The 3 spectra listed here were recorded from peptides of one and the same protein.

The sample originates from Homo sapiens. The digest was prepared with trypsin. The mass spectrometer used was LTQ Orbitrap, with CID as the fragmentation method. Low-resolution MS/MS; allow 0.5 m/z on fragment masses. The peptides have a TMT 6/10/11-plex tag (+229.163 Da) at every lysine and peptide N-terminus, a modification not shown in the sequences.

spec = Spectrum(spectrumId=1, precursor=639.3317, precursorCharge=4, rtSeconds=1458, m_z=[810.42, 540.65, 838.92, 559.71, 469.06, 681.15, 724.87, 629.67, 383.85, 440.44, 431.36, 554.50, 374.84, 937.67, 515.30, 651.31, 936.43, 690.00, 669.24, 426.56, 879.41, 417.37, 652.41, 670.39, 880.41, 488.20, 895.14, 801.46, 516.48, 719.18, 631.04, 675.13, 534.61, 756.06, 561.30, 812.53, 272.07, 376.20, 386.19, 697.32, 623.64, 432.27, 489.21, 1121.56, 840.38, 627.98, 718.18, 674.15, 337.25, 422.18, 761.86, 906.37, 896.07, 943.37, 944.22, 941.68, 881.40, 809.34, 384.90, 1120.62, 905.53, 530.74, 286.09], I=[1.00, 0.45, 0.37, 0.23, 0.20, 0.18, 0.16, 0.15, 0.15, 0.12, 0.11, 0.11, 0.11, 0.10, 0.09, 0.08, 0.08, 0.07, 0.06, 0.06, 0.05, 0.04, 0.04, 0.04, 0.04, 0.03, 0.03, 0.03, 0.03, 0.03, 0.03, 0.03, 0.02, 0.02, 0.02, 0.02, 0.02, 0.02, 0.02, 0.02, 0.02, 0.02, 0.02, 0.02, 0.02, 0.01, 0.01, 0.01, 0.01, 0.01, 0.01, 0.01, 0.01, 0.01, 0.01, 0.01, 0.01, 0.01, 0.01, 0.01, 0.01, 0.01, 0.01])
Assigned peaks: [(272.07, "y(2)"), (383.85, "b(6)++"), (440.44, "b(7)++"), (488.20, "y(4)"), (515.30, "b(3)"), (516.48, "b(3) M+1"), (540.65, "y(15)+++"), (554.50, "y(11)++"), (629.67, "y(18)+++"), (651.31, "b(5)-H2O"), (652.41, "b(5)-H2O M+1"), (669.24, "b(5)"), (724.87, "b(12)++"), (812.53, "b(14)-H2O++"), (879.41, "b(7)"), (895.14, "y(17)++"), (936.43, "b(8)")]
What it could be:
1. GVEPGPLGPEERPPPAADASEPR: almost certain, 99%

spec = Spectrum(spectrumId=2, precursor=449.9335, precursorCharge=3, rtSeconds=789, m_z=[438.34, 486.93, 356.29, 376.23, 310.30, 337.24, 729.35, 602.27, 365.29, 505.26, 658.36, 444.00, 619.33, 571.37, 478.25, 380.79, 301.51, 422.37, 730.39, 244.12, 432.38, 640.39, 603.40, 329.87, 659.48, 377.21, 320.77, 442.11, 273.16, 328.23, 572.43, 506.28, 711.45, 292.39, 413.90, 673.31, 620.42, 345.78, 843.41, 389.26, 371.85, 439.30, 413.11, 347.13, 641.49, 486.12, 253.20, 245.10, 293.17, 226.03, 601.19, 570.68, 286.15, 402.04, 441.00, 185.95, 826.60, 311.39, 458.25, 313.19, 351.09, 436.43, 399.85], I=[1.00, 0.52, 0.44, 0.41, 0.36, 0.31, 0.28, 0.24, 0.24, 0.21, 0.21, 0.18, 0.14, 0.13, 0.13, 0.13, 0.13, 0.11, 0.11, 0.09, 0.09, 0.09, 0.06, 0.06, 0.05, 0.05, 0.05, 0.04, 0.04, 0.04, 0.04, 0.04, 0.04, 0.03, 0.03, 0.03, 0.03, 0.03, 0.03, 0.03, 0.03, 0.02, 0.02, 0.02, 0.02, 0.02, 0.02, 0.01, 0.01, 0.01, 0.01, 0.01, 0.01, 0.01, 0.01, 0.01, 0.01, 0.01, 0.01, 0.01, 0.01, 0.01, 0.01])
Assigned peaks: [(310.30, "y(3)++"), (320.77, "b(4)-H2O++"), (329.87, "b(4)++"), (345.78, "y(4)++"), (356.29, "b(5)-H2O++"), (365.29, "b(5)++"), (376.23, "y(1)"), (377.21, "y(1) M+1"), (389.26, "y(5)++"), (422.37, "b(6)++"), (444.00, "p-H2O+++"), (478.25, "b(7)-H2O++ or b(7)-NH3++"), (486.93, "b(7)++"), (505.26, "y(2)"), (506.28, "y(2) M+1"), (571.37, "b(3)"), (572.43, "b(3) M+1"), (602.27, "y(3)-NH3"), (603.40, "y(3)-NH3 M+1"), (619.33, "y(3)"), (620.42, "y(3) M+1"), (640.39, "b(4)-H2O"), (641.49, "b(4)-H2O M+1"), (658.36, "b(4)"), (659.48, "b(4) M+1"), (673.31, "y(4)-NH3"), (711.45, "b(5)-H2O"), (729.35, "b(5)"), (730.39, "b(5) M+1"), (843.41, "b(6)")]
What it could be:
1. LVESANEK: almost certain, 99%

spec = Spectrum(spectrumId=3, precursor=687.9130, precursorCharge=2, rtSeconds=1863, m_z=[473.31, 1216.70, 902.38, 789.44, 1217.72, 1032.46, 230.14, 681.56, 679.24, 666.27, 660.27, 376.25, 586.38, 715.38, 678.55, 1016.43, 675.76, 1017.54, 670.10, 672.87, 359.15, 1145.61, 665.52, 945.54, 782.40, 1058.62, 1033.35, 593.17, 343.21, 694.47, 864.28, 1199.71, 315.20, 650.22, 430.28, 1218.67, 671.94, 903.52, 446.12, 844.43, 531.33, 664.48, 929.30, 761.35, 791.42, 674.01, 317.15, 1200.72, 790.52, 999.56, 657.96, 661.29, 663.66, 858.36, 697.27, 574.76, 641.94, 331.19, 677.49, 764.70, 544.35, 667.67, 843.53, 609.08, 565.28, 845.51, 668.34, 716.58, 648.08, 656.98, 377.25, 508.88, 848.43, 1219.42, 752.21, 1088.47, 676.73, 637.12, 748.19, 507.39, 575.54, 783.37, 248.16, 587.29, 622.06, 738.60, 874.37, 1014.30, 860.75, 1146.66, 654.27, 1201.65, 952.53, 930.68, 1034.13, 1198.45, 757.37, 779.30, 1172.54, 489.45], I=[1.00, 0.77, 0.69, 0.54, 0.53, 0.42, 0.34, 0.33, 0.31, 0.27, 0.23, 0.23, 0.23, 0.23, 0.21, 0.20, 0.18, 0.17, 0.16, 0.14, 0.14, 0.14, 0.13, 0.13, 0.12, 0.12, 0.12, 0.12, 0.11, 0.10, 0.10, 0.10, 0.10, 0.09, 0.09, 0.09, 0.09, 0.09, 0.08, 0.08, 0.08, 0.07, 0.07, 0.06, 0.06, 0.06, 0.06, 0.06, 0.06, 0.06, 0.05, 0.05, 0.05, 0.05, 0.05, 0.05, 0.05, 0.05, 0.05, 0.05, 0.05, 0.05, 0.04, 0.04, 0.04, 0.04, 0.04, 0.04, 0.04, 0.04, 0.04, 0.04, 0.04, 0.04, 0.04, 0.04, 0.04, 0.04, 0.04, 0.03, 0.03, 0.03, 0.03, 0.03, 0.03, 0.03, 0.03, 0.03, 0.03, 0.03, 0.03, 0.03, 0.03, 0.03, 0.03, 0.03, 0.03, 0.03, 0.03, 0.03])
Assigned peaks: [(315.20, "a(1)"), (343.21, "b(1)"), (359.15, "y(1)-NH3"), (376.25, "y(1)"), (377.25, "y(1) M+1"), (430.28, "b(2)"), (473.31, "y(2)"), (531.33, "b(3)"), (586.38, "y(3)"), (587.29, "y(3) M+1"), (660.27, "b(4)"), (661.29, "b(4) M+1"), (679.24, "p-H2O++"), (715.38, "y(4)"), (716.58, "y(4) M+1"), (761.35, "a(5)"), (789.44, "b(5)"), (790.52, "b(5) M+1"), (844.43, "y(5)"), (845.51, "y(5) M+1"), (902.38, "b(6)"), (903.52, "b(6) M+1"), (945.54, "y(6)"), (999.56, "b(7)"), (1032.46, "y(7)"), (1033.35, "y(7) M+1")]
What it could be:
1. ISTEELPK: almost certain, 99%

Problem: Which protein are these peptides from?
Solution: Histone-lysine N-methyltransferase 2D (KMT2D, O14686).